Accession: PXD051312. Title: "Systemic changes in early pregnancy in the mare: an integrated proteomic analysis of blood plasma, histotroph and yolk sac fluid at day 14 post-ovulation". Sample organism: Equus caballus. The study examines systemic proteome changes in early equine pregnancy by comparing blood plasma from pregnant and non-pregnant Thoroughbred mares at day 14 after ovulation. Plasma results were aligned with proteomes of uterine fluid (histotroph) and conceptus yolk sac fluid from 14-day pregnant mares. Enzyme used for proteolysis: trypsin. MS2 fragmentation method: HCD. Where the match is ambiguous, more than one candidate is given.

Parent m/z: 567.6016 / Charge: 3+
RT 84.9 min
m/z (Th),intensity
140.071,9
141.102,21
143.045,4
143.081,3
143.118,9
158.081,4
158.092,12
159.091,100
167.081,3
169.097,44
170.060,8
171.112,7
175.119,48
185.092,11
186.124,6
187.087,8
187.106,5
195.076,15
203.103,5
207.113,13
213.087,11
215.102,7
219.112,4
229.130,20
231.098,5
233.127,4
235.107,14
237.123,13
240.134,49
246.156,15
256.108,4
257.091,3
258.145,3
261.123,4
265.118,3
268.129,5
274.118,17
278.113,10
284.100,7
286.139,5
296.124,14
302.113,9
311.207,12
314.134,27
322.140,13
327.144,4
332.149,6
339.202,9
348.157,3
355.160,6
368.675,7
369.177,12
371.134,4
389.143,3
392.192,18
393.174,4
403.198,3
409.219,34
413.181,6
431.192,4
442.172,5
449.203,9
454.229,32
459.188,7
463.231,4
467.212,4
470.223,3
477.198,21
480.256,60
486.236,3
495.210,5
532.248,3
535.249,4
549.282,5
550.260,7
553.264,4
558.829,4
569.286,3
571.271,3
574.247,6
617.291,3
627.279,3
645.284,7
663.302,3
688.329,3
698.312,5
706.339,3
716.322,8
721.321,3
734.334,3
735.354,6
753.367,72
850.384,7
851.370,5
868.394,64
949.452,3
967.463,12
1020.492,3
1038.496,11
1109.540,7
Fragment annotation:
* 159.091 = W immonium
* 753.367 = y6
* 868.394 = y7
* 480.256 = y4
* 240.134 = PAA internal
* 175.119 = y1
* 169.097 = PA internal
* 409.219 = y3
* 454.229 = PAAVD internal
* 314.134 = b3-H2O
* 141.102 = PA-CO internal
* 477.198 = b4-H2O
* 229.130 = y2-NH3
* 392.192 = y3-NH3
* 274.118 = WS internal
* 246.156 = y2
* 235.107 = AY internal
* 207.113 = AY-CO internal
* 322.140 = SAY internal
* 237.123 = TY-CO internal
* 967.463 = y8
* 158.092 = y1-NH3
* 213.087 = b2-H2O
* 1038.496 = y9
* 339.202 = PAAV internal
* 302.113 = DW internal
* 143.118 = AV-CO internal
* 716.322 = b7-H2O
* 1109.540 = y10
* 215.102 = VD internal
* 368.675 = y6-NH3^2
* 850.384 = y7-H2O
* 645.284 = b6-H2O
* 550.260 = y5-NH3
* 171.112 = AV internal
* 332.149 = b3
* 735.354 = y6-H2O
* 574.247 = b5-H2O
* 549.282 = y5-H2O
* 187.106 = VD-CO internal
* 231.098 = b2
* 203.103 = a2
* 286.139 = AVD internal
* 495.210 = b4
* 851.370 = y7-NH3
* 393.174 = SAYA internal
* 371.134 = DWS-H2O internal
* 261.123 = YP internal
* 463.231 = y4-NH3
* 256.108 = WS-H2O internal
* 233.127 = YP-CO internal
* 467.212 = a4
* 734.334 = b7
* 663.302 = b6
* 265.118 = TY internal
* 389.143 = DWS internal
* 706.339 = a7
* 949.452 = y8-H2O
* 1020.492 = y9-H2O
* 143.081 = AA internal
* 403.198 = YPAA internal
Best match: ETTYPAAVDWSAYAR
Match confidence: 0.99
Modified residues: none
Formula: C77H109N19O25
Intensity explained: 81%
Cleavages seen: 12 of 14
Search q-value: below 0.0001
From protein: CN hydrolase domain-containing protein (A0A9L0RVT4)
Position in protein: 312-326
Organism: Equus caballus
Precursor neutral mass: 1699.783 Da